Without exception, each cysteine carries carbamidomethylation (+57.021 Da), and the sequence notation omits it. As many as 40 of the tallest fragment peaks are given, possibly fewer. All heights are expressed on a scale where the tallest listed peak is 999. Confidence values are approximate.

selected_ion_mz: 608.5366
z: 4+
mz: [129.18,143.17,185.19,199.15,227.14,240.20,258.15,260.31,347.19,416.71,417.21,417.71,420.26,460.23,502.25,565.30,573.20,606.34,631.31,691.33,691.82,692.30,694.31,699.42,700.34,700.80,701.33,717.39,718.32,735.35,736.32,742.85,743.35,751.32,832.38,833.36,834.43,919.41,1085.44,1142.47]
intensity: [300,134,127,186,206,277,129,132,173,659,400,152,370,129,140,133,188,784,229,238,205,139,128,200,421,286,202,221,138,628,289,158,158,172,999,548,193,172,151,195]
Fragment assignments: 260.31 y2, 420.26 y3, 606.34 y4, 735.35 y5, 832.38 y6, 416.71 y6^2, 919.41 y7, 460.23 y7^2, 258.15 b2, 1085.44 b9, 700.34 b12^2, 129.18 y1-H2O, 717.39 y5-H2O, 240.20 b2-H2O, 502.25 b4-H2O, 631.31 b5-H2O, 691.33 b12-H2O^2, 736.32 y5 isotope, 833.36 y6 isotope
Best hit: EKDFEAVEHQEGISPEWCLK (90%)
Modifications: only the fixed ones; Monoisotopic mass: 2430.1162 Da; Cleavages seen: 9 of 19; From protein: Glucose-methanol-choline oxidoreductase (Tery_0275, Q119R7); Position in protein: 98-117; Species: Trichodesmium erythraeum; Measured neutral mass: 2430.117 Da

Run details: Sample source (organism): Trichodesmium erythraeum IMS101. Sample conditions: strain: IMS101. Proteolysis: trypsin. Instrument of acquisition: Orbitrap Fusion. Low-resolution MS/MS; allow 0.5 m/z on fragment masses.